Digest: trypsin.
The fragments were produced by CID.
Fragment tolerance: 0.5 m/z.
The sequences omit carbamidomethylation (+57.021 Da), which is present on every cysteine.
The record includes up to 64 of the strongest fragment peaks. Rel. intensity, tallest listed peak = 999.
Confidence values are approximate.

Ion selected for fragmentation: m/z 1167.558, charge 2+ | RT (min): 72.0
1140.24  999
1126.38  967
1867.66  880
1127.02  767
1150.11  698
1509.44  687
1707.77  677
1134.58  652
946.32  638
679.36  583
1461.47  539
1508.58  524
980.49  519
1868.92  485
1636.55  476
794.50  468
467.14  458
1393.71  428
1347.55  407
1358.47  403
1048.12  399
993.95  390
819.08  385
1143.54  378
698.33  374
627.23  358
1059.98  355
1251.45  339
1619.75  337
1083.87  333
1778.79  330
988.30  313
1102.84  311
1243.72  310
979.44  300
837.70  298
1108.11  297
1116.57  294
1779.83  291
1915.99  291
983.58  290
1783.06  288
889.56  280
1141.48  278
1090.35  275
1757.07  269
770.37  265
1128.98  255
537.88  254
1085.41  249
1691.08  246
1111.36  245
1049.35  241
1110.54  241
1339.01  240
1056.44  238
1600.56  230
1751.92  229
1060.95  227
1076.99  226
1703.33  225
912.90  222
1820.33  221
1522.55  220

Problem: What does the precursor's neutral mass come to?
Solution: It is 2333.101 Da, since (m/z − 1.00728) × 2 gives that value.

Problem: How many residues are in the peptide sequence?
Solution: Residues: 22.

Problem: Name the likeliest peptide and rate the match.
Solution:
* EAEILAAQDDGGGEALDLVYER (99%)

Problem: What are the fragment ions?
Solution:
ion	m/z
y3	467.14
b6	627.23
y5	679.36
b7	698.33
y6	794.50
y15++	819.08
y18++	946.32
b10	1056.44
a11	1085.41
y13	1393.71
y14	1508.58
b16-H2O	1522.55
y15	1636.55
y16	1707.77
b18-NH3	1751.92
y17	1778.79
y17 isotope	1779.83
b19	1867.66

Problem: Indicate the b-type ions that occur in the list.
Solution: b6, b7, b10 and b19.

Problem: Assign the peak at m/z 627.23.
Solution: At m/z 627.23 the ion is b6, which denotes the first 6 residues (EAEILA), charge 1+.